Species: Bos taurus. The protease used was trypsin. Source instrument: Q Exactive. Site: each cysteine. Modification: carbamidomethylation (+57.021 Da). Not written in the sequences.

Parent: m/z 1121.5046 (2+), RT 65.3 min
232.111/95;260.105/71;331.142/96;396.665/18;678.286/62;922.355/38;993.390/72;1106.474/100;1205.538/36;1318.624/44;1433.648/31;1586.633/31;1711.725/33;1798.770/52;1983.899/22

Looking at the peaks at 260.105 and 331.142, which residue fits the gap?
The gap equals 71.037 and corresponds to alanine (A), which has a residue mass of 71.037.

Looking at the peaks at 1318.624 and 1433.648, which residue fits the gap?
The gap comes to 115.024. The residue that fits is aspartate (D), residue mass 115.027.

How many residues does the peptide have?
19 residues.

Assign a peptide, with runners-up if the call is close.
{"CVALSDYDLVLAEDEEMNR": "very strong, 99%"}

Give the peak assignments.
| m/z | ion |
|---|---|
| 232.111 | a2 |
| 260.105 | b2 |
| 331.142 | b3 |
| 678.286 | y5 |
| 922.355 | y7 |
| 993.390 | y8 |
| 1106.474 | y9 |
| 1205.538 | y10 |
| 1318.624 | y11 |
| 1433.648 | y12 |
| 1711.725 | y14 |
| 1798.770 | y15 |

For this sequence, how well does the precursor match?
Since the calculated m/z is 1121.5038, the error works out to +0.8 ppm.

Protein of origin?
Guanine nucleotide-binding protein G(i) subunit alpha-1 (GNAI1, P63097), residues 224 to 242 (shared; other genes: 1).

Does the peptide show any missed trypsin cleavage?
The peptide contains none.

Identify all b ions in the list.
b2 and b3.